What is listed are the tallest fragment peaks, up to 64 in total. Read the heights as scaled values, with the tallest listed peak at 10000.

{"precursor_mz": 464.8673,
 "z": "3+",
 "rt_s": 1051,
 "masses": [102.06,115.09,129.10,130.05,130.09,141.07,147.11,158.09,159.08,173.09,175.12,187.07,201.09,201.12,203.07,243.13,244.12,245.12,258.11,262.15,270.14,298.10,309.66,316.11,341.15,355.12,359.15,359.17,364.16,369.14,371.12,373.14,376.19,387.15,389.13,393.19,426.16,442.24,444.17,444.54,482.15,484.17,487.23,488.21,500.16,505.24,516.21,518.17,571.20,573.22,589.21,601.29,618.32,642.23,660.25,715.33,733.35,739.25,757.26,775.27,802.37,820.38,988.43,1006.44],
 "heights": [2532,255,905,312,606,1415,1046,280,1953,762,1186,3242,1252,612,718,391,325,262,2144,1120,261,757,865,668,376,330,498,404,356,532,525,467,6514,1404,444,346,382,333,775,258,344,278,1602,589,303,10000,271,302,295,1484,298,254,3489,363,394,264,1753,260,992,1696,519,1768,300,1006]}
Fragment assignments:
- y1 +R, 175.12
- y2 +S, 262.15
- y3 +N, 376.19
- y4 +E, 505.24
- y5 +L, 618.32
- y5²⁺, 309.66
- y6 +D, 733.35
- y7 +S, 820.38
- y9 +GE, 1006.44
- b2 +AD, 187.07
- b3 +A, 258.11
- b4 +E, 387.15
- b5 +G, 444.17
- b6 +E, 573.22
- b7 +S, 660.25
- b8 +D, 775.27
- y1-NH3, 158.09
- y2-NH3, 245.12
- y4-H2O, 487.23
- y4-NH3, 488.21
- y4-H2O²⁺, 244.12
- y5-NH3, 601.29
- y6-H2O, 715.33
- y7-H2O, 802.37
- y9-H2O, 988.43
- b4-H2O, 369.14
- b5-H2O, 426.16
- b7-H2O, 642.23
- b8-H2O, 757.26
- a2, 159.08
- internal-AE-CO, 173.09
- internal-AE, 201.09
- internal-SD, 203.07
- internal-LE, 243.13
- internal-DAE-H2O, 298.10
- internal-DAE, 316.11
- internal-DAEG, 373.14
- internal-GESD, 389.13
- imm(E), 102.06
Sequence: ADAEGESDLENSR (almost certain, 99%)
Monoisotopic mass: 1391.5801 Da
Matched intensity: 83%
Cleavages seen: 11 of 12
From protein: Talin-1 (TLN1, Q9Y490)
Protein positions: 842-854

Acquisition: The analysed material came from Homo sapiens. Sample details: clinical group: histologically normal; time: adult; material: adrenal gland; extract: basic reversed-phase peptide fractionation; method: basic reversed-phase fractionation, LTQ Orbitrap Velos; fraction: 03. Proteolysis: trypsin. Fragmented by HCD.